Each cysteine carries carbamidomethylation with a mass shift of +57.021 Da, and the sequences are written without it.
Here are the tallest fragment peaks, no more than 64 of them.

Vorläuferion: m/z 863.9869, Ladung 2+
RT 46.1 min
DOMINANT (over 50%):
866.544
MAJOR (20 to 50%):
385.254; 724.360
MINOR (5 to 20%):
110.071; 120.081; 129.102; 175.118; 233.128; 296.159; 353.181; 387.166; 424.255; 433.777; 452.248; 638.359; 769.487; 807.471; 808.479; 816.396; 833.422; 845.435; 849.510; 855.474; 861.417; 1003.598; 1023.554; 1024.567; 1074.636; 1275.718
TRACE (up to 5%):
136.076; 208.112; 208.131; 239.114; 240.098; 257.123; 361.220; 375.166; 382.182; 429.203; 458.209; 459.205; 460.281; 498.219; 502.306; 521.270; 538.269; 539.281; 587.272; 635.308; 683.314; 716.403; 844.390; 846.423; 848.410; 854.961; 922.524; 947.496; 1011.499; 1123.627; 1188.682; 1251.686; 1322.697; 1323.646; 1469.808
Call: (-17.03)-QAIGVSNAHPPLVVVSR
Reliability: confident, 99%
Formula: C77H127N23O22
Calculated monoisotopic mass: 1725.9526 Da
Error: +3.8 ppm
Share of listed intensity explained: 65%
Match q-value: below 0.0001
Order not shown by the fragments: Q1-I3, P11-V13, V15-S16
Assigned peaks: 866.544 y8 | 724.360 b8 | 353.181 b4 | 861.417 b9 | 452.248 b5 | 1003.598 y9 | 110.071 imm(H) | 769.487 y7 | 855.474 prec-NH3++ | 175.118 y1 | 833.422 a9 | 1275.718 y12 | 424.255 a5 | 433.777 y8++ | 296.159 b3 | 638.359 y12++ | 849.510 y8-NH3 | 1074.636 y10 | 502.306 y9++ | 539.281 b6 | 460.281 y4 | 1188.682 y11 | 716.403 y14++ | 521.270 b6-H2O | 635.308 b7-H2O | 361.220 y3 | 844.390 b9-NH3

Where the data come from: The protease used was trypsin. Instrument used: Q Exactive. Fragmentation used: HCD.